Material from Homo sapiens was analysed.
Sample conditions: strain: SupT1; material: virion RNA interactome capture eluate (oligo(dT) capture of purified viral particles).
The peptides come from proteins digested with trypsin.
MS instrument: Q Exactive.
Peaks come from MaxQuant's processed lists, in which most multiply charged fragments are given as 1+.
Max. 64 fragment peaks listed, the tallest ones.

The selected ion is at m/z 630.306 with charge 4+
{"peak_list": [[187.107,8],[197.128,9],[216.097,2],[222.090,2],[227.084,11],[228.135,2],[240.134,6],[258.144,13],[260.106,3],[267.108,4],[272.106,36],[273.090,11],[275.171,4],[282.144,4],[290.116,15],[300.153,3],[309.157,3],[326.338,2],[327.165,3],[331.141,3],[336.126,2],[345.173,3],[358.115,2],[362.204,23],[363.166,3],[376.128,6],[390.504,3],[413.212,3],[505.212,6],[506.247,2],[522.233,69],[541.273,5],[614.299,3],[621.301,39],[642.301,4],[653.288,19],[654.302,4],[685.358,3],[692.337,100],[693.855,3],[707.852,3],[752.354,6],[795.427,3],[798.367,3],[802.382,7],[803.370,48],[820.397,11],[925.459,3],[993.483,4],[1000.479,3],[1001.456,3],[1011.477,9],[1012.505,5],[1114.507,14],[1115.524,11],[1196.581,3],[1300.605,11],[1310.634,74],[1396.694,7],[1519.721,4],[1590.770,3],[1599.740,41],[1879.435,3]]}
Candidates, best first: unknown
Precursor neutral mass: 2517.195 Da